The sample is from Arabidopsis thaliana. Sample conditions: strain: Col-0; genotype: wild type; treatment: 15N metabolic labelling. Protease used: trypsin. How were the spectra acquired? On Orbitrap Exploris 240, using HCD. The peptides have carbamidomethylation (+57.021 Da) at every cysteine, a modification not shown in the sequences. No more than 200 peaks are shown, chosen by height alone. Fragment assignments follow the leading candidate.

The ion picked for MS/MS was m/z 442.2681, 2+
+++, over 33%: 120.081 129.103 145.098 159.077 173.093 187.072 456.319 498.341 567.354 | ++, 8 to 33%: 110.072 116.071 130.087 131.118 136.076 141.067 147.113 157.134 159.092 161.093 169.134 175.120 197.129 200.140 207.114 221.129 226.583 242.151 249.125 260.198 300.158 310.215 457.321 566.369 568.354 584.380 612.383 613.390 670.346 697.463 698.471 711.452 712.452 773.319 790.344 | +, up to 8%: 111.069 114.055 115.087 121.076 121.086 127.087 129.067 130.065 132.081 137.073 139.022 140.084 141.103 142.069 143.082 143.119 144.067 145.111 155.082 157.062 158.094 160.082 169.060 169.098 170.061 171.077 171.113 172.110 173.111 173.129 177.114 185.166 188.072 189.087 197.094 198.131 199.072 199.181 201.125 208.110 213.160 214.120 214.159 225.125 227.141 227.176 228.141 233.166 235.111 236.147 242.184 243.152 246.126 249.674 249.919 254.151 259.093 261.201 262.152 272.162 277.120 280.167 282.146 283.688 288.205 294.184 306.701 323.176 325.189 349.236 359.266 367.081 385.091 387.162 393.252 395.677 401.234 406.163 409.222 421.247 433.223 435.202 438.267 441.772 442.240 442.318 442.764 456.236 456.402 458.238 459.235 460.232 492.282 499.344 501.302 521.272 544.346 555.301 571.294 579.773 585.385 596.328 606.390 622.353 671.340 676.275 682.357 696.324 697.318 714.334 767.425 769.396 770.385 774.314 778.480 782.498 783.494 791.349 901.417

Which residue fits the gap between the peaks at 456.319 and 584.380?
The match is glutamine (Q): gap 128.061, residue mass 128.059.

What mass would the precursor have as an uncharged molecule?
(m/z − 1.00728) × 2 = 882.522 Da.

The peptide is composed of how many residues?
Its length is 8 residues.

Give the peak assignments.
147.113 [y1 +K]; 260.198 [y2 +L]; 359.266 [y3 +V]; 456.319 [y4 +P]; 584.380 [y5 +Q]; 697.463 [y6 +L]; 349.236 [y6++]; 187.072 [b2 +DA]; 300.158 [b3 +L]; 129.103 [y1-H2O]; 130.087 [y1-NH3]; 567.354 [y5-NH3]; 169.060 [b2-H2O]; 282.146 [b3-H2O]; 159.077 [a2]; 272.162 [a3]; 310.215 [internal PVL]; 325.189 [internal QPV]; 160.082 [a2 isotope]; 261.201 [y2 isotope]; 457.321 [y4 isotope]; 568.354 [y5-NH3 isotope]; 585.385 [y5 isotope]; 698.471 [y6 isotope]

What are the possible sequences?
DALQPVLK (confident)

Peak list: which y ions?
y1, y2, y3, y4, y5 and y6.

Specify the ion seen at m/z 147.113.
m/z 147.113 is assigned as y1, that is, the last residue (K), charge 1+.

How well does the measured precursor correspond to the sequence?
The computed m/z is 442.2660; the error is therefore +4.7 ppm.

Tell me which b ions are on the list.
b2 and b3.